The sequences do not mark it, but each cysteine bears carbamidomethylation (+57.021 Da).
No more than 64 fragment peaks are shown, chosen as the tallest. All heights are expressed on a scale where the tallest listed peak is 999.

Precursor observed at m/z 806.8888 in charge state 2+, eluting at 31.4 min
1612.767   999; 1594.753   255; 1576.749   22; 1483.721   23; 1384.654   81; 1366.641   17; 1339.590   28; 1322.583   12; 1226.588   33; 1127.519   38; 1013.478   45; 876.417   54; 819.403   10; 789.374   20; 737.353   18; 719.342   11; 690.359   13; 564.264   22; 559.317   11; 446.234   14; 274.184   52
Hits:
#1 EVGTVNHGEMIGDVR (firm)
Elemental formula: C66H109N21O24S | Theoretical neutral mass: 1611.7675 Da | Mass error: -2.8 ppm | Backbone bonds with an ion: 11 of 14 | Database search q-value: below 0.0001 | Precursor neutral mass: 1611.763 Da | Order not fixed by the main ion series: G3-T4, G12-D13, V14-R15
Explained peaks: 1612.767 [parent] | 1384.654 [y13] | 876.417 [y8] | 274.184 [y2] | 1013.478 [y9] | 1127.519 [y10] | 1226.588 [y11] | 1339.590 [b13] | 1483.721 [y14] | 564.264 [y10 2+] | 737.353 [b7] | 1366.641 [y13-H2O] | 446.234 [y4] | 690.359 [y6] | 559.317 [y5] | 719.342 [b7-H2O] | 819.403 [y7]

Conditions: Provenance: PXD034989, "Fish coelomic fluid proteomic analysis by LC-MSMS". Digest: trypsin. Acquired on timsTOF Pro.